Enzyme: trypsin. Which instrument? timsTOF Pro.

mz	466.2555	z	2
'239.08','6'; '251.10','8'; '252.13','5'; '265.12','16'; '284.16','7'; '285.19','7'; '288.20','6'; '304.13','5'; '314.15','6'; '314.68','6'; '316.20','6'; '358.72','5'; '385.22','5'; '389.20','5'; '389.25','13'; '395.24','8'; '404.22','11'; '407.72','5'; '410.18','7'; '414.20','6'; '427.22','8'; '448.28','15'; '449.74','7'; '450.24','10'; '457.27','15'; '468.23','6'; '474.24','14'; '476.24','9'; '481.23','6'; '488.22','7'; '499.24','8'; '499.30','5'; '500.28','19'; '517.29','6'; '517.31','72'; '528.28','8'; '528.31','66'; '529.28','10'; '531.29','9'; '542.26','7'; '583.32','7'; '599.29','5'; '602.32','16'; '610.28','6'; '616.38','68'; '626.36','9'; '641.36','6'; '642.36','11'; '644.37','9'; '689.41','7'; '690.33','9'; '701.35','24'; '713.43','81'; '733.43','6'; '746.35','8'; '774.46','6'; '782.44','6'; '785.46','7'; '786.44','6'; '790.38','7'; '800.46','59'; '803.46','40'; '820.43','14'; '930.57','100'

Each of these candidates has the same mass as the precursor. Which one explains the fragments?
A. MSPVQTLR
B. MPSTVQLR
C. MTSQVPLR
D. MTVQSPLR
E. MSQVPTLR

A
How many b and y ions match? 6 for A, 3 for B, 2 for C, 2 for D and 4 for E.

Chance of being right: 0.99
Matched peaks:
y2	288.20
y3	389.25
y4	517.31
y5	616.38
y6	713.43
y7	800.46
y4-H2O	499.30
y4-NH3	500.28
y7-H2O	782.44
internal-SPV	284.16